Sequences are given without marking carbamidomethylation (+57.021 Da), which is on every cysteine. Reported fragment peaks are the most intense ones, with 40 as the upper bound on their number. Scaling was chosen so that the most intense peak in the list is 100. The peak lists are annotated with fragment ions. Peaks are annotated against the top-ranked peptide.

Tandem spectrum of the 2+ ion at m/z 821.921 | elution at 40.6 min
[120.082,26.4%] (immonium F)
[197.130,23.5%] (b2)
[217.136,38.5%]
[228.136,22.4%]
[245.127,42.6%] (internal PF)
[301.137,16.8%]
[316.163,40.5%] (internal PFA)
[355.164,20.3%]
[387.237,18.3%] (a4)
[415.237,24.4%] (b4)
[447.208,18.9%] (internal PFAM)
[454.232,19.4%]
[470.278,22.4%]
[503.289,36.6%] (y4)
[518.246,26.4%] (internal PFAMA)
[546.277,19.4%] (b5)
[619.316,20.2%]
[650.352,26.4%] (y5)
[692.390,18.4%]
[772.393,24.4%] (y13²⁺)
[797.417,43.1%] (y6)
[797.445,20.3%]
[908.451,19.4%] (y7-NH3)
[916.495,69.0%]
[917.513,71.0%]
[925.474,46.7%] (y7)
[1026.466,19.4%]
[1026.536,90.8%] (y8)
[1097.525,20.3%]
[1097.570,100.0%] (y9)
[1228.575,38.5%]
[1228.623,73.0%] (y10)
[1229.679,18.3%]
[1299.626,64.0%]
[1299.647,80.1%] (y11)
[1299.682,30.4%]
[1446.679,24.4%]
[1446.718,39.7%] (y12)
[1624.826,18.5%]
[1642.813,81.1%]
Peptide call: VPFAMATQFFTQVR
Probability correct: 99%
Formula: C77H115N19O19S | Backbone bonds with an ion: 10 of 13 | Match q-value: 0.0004

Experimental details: The origin of the sample is Taenia hydatigena. The protease used was trypsin. Source instrument: TripleTOF 5600.